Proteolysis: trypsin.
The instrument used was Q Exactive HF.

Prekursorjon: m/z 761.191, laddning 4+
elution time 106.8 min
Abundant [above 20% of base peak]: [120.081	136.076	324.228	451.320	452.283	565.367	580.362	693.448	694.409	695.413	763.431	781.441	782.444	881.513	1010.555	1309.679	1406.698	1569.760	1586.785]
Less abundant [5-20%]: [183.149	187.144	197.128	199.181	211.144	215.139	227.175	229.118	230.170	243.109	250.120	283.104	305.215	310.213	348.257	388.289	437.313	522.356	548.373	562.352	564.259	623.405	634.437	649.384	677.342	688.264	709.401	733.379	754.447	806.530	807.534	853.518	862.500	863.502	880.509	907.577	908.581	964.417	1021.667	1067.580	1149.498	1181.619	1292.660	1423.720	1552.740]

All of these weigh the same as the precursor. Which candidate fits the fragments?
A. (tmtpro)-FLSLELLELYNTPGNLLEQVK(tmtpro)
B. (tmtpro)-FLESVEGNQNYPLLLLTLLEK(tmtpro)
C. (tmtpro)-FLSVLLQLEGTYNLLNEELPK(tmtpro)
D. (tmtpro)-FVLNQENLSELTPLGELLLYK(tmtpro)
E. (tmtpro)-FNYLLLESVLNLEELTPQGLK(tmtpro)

(tmtpro)-FLESVEGNQNYPLLLLTLLEK(tmtpro) (B). Matched ions (b and y): 3 for A, 10 for B, 4 for C, 2 for D and 2 for E.

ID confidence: 99%
Marked peaks: {"580.362": "y2+", "451.320": "y1+", "693.448": "y3+", "763.431": "b4-H2O+", "781.441": "b4+", "565.367": "b2+", "452.283": "b1+", "120.081": "imm. F", "324.228": "internal-PLL", "136.076": "imm. Y", "694.409": "b3+", "211.144": "internal-PL", "562.352": "y2-H2O+", "183.149": "internal-PL-CO", "305.215": "intact tag", "880.509": "b5+", "437.313": "internal-PLLL", "215.139": "internal-LT", "199.181": "internal-LL-CO", "806.530": "y4+", "187.144": "internal-LT-CO", "862.500": "b5-H2O+", "197.128": "internal-LT-H2O", "227.175": "internal-LL", "243.109": "internal-NQ", "907.577": "y5+", "229.118": "internal-VE"}